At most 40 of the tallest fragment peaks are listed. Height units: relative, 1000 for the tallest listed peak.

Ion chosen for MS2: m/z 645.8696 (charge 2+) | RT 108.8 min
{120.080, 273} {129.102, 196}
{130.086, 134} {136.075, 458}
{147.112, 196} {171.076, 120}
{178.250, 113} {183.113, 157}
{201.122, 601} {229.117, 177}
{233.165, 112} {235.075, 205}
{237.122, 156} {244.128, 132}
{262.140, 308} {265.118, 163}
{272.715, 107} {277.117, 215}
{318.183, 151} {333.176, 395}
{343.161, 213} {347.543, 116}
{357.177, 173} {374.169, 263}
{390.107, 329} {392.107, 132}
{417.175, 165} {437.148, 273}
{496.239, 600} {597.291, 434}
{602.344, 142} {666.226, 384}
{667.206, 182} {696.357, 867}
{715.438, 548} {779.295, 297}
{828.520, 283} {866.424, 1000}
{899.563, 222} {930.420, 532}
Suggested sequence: EVYAILNELVK (confidence 99%)
Mods: none | Elemental formula: C60H99N13O18 | Calculated mass: 1289.7231 Da | Bonds covered: 6 of 10 | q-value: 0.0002 | Protein: Polyribonucleotide nucleotidyltransferase (pnp, Q99UJ8) | Species: Staphylococcus aureus | Neutral mass: 1289.725 Da
Ions assigned:
{120.080, 273}(?) {129.102, 196}(y1-H2O)
{130.086, 134}(y1-NH3) {136.075, 458}(Imm-Y)
{147.112, 196}(y1) {171.076, 120}(?)
{178.250, 113}(?) {183.113, 157}(?)
{201.122, 601}(a2) {229.117, 177}(b2)
{233.165, 112}(?) {235.075, 205}(?)
{237.122, 156}(?) {244.128, 132}(?)
{262.140, 308}(?) {265.118, 163}(?)
{272.715, 107}(?) {277.117, 215}(?)
{318.183, 151}(?) {333.176, 395}(?)
{343.161, 213}(?) {347.543, 116}(?)
{357.177, 173}(internal LNE) {374.169, 263}(b3-H2O)
{390.107, 329}(?) {392.107, 132}(?)
{417.175, 165}(?) {437.148, 273}(?)
{496.239, 600}(?) {597.291, 434}(?)
{602.344, 142}(y5) {666.226, 384}(?)
{667.206, 182}(?) {696.357, 867}(?)
{715.438, 548}(y6) {779.295, 297}(?)
{828.520, 283}(y7) {866.424, 1000}(?)
{899.563, 222}(y8) {930.420, 532}(?)
Likely co-fragmented peptide: INDC[Carbamidomethyl]FELLSM[Oxidation]VTYADK, 3+, precursor 645.63. Ions: y2 262.14, y3 333.18, b3 343.16, y4 496.24, y5 597.29, y6 696.36, y8 930.42

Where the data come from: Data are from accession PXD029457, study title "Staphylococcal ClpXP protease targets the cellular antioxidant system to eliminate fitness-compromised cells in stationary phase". The origin of the sample is Staphylococcus aureus. Protein digestion was performed with trypsin. Acquired on Orbitrap Fusion Lumos.